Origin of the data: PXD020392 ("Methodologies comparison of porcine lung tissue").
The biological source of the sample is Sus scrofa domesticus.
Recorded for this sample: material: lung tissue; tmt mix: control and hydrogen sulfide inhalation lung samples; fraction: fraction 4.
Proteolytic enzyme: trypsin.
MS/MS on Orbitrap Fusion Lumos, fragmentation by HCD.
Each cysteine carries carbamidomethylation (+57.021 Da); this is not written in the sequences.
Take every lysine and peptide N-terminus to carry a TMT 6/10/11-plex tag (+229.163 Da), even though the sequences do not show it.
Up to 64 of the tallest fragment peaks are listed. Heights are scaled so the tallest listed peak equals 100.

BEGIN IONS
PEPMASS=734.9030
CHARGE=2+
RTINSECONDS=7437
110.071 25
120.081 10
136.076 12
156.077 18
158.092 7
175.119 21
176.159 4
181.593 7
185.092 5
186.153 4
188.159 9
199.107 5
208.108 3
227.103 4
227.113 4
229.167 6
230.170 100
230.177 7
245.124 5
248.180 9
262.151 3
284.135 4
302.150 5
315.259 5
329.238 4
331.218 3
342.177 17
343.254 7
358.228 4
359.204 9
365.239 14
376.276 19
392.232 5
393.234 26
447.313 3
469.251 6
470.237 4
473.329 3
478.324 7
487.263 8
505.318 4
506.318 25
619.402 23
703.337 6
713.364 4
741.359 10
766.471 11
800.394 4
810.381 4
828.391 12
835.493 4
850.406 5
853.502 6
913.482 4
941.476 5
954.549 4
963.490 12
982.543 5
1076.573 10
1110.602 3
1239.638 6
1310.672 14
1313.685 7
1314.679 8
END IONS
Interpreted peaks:
- 175.12: y1 +R
- 262.15: y2 +S
- 359.20: y3 +P
- 487.26: y4 +Q
- 703.34: y6 +SE
- 850.41: y7 +F
- 963.49: y8 +L
- 1076.57: y9 +L
- 393.23: b1 +Y
- 506.32: b2 +L
- 619.40: b3 +L
- 766.47: b4 +F
- 853.50: b5 +S
- 982.54: b6 +E
- 1110.60: b7 +Q
- 158.09: y1-NH3
- 245.12: y2-NH3
- 342.18: y3-NH3
- 469.25: y4-H2O
- 470.24: y4-NH3
- 835.49: b5-H2O
- 365.24: a1
- 478.32: a2
- 954.55: a6
- 185.09: PS internal
- 120.08: F immonium
- 136.08: Y immonium
- 230.17: cleaved tag
Plausible peptides:
  YLLFSEQPSR	99%
Mods: only the fixed ones; Formula: C65[13C]4H106N15[15N]O19; Theoretical neutral mass: 1467.7925 Da; Precursor mass error: -0.7 ppm; Intensity explained: 59%; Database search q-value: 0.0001